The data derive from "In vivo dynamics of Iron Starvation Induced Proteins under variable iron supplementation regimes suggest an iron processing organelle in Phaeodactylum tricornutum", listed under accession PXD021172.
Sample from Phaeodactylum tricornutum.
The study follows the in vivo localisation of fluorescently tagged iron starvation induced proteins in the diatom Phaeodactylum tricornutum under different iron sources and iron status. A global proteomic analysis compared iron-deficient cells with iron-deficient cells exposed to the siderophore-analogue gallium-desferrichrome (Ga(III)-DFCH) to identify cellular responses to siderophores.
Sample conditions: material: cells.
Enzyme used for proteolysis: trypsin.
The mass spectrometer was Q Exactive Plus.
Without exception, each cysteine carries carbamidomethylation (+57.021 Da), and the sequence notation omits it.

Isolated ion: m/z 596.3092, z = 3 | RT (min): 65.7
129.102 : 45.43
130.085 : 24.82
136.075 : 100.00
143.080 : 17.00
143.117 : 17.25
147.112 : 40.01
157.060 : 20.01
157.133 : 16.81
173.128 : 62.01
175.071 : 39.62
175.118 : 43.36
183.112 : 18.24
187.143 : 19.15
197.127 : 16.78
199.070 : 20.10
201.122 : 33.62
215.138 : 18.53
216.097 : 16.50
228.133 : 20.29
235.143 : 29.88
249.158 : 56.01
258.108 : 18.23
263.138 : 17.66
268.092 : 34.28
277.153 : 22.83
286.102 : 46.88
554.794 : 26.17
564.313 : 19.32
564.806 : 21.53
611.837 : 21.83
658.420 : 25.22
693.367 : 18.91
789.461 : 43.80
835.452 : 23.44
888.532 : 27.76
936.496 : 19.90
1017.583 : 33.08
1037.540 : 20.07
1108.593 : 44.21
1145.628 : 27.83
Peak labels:
ion	m/z
y1-H2O	129.10
y1-NH3	130.09
immonium Y	136.08
y1	147.11
a2	175.07
b3-H2O	286.10
y9^2	554.79
y8	1037.54
y9	1108.59
Possible identities:
1. DSTVYIAEEVKEYLK (prob. 0.60)